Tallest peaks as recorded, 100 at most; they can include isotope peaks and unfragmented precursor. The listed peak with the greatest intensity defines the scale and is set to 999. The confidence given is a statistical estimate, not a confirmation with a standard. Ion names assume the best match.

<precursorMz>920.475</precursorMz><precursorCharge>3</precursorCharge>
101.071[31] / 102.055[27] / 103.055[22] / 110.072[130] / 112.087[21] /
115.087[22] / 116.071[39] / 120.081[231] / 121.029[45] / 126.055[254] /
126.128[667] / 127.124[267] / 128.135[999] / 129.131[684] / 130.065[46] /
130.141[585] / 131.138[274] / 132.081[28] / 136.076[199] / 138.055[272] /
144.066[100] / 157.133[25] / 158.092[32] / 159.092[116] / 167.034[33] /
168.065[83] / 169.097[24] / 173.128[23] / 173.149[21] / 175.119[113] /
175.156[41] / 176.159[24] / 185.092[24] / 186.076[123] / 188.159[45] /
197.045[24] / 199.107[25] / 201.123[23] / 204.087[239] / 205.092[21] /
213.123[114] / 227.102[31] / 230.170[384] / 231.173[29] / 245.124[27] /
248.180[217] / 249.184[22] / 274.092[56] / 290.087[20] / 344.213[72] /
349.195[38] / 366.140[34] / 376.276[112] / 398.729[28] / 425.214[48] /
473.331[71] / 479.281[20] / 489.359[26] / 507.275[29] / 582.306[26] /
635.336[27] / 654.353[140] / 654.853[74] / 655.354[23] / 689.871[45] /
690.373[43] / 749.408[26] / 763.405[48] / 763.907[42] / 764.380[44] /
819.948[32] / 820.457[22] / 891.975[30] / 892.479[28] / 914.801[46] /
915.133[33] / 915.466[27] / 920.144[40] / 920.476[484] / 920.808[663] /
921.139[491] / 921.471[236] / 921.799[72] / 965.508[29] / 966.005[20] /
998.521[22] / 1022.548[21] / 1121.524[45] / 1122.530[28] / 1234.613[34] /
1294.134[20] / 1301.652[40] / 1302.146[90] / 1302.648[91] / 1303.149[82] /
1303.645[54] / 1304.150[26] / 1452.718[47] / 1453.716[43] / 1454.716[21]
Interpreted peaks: 175.12 (y1) | 425.21 (y3) | 1121.52 (y9) | 1234.61 (y10) | 1452.72 (y12) | 998.52 (y15(2+)) | 344.21 (b1) | 507.28 (b2) | 635.34 (b3) | 764.38 (b4) | 654.35 (b7(2+)) | 689.87 (b8(2+)) | 763.41 (b9(2+)) | 819.95 (b10(2+)) | 891.98 (b12(2+)) | 965.51 (b13(2+)) | 158.09 (y1-NH3) | 245.12 (y2-NH3) | 479.28 (a2) | 914.80 (p-NH3(3+)) | 920.48 (p(3+)) | 101.07 (imm Q) | 102.06 (imm E) | 112.09 (imm R-NH3) | 120.08 (imm F) | 136.08 (imm Y) | 230.17 (intact tag) | 126.13 (reporter ion) | 127.12 (reporter ion) | 128.14 (reporter ion) | 129.13 (reporter ion) | 130.14 (reporter ion) | 131.14 (reporter ion) | 231.17 (intact tag iso1) | 654.85 (b7(2+) iso1) | 655.35 (b7(2+) iso2) | 690.37 (b8(2+) iso1) | 763.91 (b9(2+) iso1) | 820.46 (b10(2+) iso1) | 892.48 (b12(2+) iso1) | 915.13 (p-NH3(3+) iso1) | 915.47 (p-NH3(3+) iso2) | 920.81 (p(3+) iso1) | 921.14 (p(3+) iso2) | 921.47 (p(3+) iso3) | 966.01 (b13(2+) iso1) | 1122.53 (y9 iso1) | 1453.72 (y12 iso1) | 1454.72 (y12 iso2)
Plausible peptides:
* [TMT6plex]-NYQEAK[TMT6plex]DAFLGSFLYEYSR | very high
Mods: a TMT 6/10/11-plex tag on the N-terminus and a TMT 6/10/11-plex tag on K6; Elemental formula: C122[13C]8H189N27[15N]2O37; Calculated mass: 2758.4008 Da; Intensity explained: 70%; Order taken from the database: A5-D7, G11-S12, L14-E16, Y17-S18

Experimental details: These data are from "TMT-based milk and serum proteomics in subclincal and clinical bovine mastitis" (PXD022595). Material from Bos taurus was analysed. Naturally occurring bovine mastitis was studied by quantifying milk and serum proteome changes in healthy cows, cows with subclinical mastitis and cows with clinical mastitis. Samples from individual cows were TMT sixplex labelled together with a pooled internal standard and analysed by shotgun LC-MS/MS; these runs are the serum sets. The sample: material: serum. Peptides were produced with trypsin as the protease. Instrument used: Q Exactive.